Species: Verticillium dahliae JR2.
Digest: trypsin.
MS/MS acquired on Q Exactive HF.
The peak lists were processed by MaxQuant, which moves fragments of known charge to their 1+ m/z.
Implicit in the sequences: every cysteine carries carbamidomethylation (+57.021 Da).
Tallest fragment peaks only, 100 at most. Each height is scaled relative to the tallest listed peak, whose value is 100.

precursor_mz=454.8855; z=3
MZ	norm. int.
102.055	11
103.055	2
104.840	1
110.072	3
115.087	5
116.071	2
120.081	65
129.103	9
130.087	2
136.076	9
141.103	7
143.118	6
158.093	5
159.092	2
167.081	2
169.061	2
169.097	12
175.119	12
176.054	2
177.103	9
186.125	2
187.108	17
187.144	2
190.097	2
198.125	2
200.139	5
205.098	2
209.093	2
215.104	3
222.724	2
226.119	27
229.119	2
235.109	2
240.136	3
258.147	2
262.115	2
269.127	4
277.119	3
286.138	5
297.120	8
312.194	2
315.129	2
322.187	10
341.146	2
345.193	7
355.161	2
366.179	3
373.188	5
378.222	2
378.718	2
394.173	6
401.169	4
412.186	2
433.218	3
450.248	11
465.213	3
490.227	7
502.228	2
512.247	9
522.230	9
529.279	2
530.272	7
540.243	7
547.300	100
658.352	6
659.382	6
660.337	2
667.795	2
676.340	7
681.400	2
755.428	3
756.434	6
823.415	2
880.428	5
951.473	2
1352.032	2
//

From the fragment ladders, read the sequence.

Precursor neutral mass is 1361.635 Da (m/z 454.8855, charge state 3+).

y ions: C-terminus first, starting mass water plus a proton (19.018):
y1 175.119: +156.101 = R
y2 322.187: +147.068 = F
y3 450.248: +128.061 = Q
y4 547.300: +97.052 = P
y5 676.340: +129.040 = E
y6 823.415: +147.075 = F
y7 880.428: +57.013 = G
y8 951.473: +71.045 = A
From the last y ion to the intact peptide (MH+): 411.17 = residues not identified by this step

Starting from a proton (1.007), the b series reads from the N-terminus:
b ion 315.129: +314.122 = a mass that would fit Q + W
b ion 412.186: +97.057 = P
b ion 540.243: +128.057 = a mass that would fit Q, or A + G

Result: {314.122}PAGFEPQFR, incomplete where a mass is shown.

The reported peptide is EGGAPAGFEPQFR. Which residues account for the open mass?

The gap of 314.122 is EGGA, calculated 314.123.
The peptide's calculated mass is 1361.636 Da.

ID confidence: 0.99
Peak labels: 102.055 (a1); 120.081 (F immonium); 141.103 (internal-AP-CO); 158.093 (y1-NH3); 169.061 (b2-H2O); 169.097 (internal-AP); 175.119 (y1); 177.103 (internal-GF-CO); 198.125 (internal-PQ-CO); 205.098 (internal-GF); 226.119 (internal-PQ); 240.136 (internal-APA); 277.119 (internal-FE); 297.120 (b4-H2O); 315.129 (b4); 322.187 (y2); 355.161 (internal-EPQ); 373.188 (internal-PQF); 394.173 (b5-H2O); 412.186 (b5); 433.218 (y3-NH3); 450.248 (y3); 465.213 (b6-H2O); 502.228 (internal-FEPQ); 512.247 (a7); 522.230 (b7-H2O); 530.272 (y4-NH3); 540.243 (b7); 547.300 (y4); 676.340 (y5); 823.415 (y6); 880.428 (y7); 951.473 (y8)